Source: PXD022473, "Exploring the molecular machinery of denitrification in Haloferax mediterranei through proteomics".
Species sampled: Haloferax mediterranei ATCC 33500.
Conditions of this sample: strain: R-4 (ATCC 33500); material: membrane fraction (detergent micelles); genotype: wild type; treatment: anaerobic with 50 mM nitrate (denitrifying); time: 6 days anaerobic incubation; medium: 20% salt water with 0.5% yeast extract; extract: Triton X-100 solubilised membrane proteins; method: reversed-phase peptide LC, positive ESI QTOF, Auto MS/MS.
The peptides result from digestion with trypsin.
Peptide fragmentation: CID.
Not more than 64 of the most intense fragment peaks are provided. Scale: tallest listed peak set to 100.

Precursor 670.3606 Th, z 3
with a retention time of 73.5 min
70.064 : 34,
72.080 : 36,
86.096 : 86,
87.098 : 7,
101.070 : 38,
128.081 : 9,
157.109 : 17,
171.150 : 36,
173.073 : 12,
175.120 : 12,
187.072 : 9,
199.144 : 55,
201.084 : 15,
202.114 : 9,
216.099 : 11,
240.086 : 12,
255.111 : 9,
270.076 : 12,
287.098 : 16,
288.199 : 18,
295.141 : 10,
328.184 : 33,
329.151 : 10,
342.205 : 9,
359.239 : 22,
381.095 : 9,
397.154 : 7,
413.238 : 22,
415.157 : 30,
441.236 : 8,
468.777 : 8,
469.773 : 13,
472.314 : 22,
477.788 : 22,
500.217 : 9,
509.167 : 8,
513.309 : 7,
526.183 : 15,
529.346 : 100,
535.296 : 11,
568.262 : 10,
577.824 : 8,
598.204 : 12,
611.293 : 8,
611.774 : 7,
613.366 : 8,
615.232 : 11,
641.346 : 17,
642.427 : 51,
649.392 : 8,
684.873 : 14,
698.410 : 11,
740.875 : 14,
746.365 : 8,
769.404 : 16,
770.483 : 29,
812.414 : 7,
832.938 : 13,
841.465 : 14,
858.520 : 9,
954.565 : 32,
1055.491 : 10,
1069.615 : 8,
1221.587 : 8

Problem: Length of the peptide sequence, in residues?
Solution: It has 19 residues.

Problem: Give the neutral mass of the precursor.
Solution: Taking the proton mass 1.00728 off the m/z and then multiplying by 3 gives 2008.060 Da.

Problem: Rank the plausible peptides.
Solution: VVELAEQGNDPSQIGLALR
Confidence: 99%

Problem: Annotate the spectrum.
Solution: imm. P at 70.064, imm. V at 72.080, imm. L/I at 86.096, imm. L/I isotope at 87.098, imm. Q at 101.070, y1-H2O+ at 157.109, a2+ at 171.150, y1+ at 175.120, b2+ at 199.144, int AE at 201.084, int SQ at 216.099, int GND at 287.098, y2+ at 288.199, b3+ at 328.184, y3-NH3+ at 342.205, y3+ at 359.239, int VELA at 413.238, int QGND at 415.157, y9-H2O++ at 468.777, y4+ at 472.314, y9++ at 477.788, y5+ at 529.346, y10++ at 535.296, b6+ at 641.346, y6+ at 642.427, y13++ at 684.873, y14-NH3++ at 740.875, b7+ at 769.404, y7+ at 770.483, y16-NH3++ at 832.938, y9+ at 954.565, b10+ at 1055.491, y10+ at 1069.615, b12-H2O+ at 1221.587

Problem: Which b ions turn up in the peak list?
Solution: b2, b3, b6, b7 and b10.

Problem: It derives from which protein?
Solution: Small ribosomal subunit protein uS15 (rps15P, I3R3R6), residues 37 to 55.

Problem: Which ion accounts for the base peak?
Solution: You are looking at y5+ at m/z 529.346, which corresponds to the last 5 residues (GLALR), charge 1+.

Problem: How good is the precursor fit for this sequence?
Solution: Computed m/z 670.3602, giving +0.5 ppm error.